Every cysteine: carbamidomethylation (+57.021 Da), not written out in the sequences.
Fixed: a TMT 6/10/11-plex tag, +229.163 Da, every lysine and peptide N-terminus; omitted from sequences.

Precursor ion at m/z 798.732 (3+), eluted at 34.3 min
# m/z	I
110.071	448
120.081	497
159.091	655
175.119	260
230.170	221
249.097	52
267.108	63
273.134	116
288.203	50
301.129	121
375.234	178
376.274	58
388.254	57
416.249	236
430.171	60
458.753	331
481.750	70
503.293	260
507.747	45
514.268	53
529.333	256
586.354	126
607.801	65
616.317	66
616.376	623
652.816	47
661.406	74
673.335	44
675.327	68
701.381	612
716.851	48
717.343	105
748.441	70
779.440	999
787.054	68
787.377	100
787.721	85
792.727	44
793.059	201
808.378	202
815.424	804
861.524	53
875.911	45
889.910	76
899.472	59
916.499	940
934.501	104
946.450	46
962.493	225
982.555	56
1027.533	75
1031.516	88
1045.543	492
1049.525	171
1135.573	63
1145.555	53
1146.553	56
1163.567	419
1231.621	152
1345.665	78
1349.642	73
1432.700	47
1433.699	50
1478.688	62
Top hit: WLGDNFSNWEHYLQSIR
Estimated confidence: almost certain
Mods: only the fixed ones
Calculated mass: 2393.1756 Da
Bonds covered: 16 of 16
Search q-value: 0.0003
Source protein: Probable alpha/beta-glucosidase agdC (CTHT_0050770, G0SD45)
Taxon: Chaetomium thermophilum
Observed mass: 2393.174 Da
Residues the ladder does not order: none
Fragment ions: {"y6": 779.440, "y7": 916.499, "b5": 815.424, "immonium W": 159.091, "y5": 616.376, "b4": 701.381, "immonium F": 120.081, "y8": 1045.543, "immonium H": 110.071, "b8": 1163.567, "y7 2+": 458.753, "y4": 503.293, "y1": 175.119, "b2": 529.333, "b1": 416.249, "b6": 962.493, "whole tag": 230.170, "b11 2+": 808.378, "prec-NH3 3+": 793.059, "y3": 375.234, "b7": 1049.525, "y9": 1231.621, "b3": 586.354, "int. NW": 301.129, "int. NW-CO": 273.134, "a6": 934.501, "b7-H2O": 1031.516, "y10": 1345.665, "b12 2+": 889.910, "y8-H2O": 1027.533, "b9": 1349.642, "y9 2+": 616.317, "y9-NH3 2+": 607.801, "int. EH": 267.108, "a8": 1135.573, "b10": 1478.688, "int. NWE": 430.171, "y7-NH3": 899.472, "a1": 388.254, "b8-H2O M+1": 1146.553, "b8-H2O": 1145.555, "y8-H2O 2+": 514.268, "int. EH-H2O": 249.097, "y11 M+1": 1433.699, "y2": 288.203, "y11 2+": 716.851, "y11": 1432.700, "b13 2+": 946.450, "prec-H2O 3+": 792.727, "y10 2+": 673.335}

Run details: In terms of species, the sample is from Thermochaetoides thermophila. Sample details: strain: CGMCC 3.17990; material: mycelium; medium: CCM medium; time: 3 days growth; temperature: 30, 50 and 55 °C mixed in one TMT set; fraction: 18. For digestion, trypsin was used. Data were collected with HCD fragmentation on Q Exactive Plus.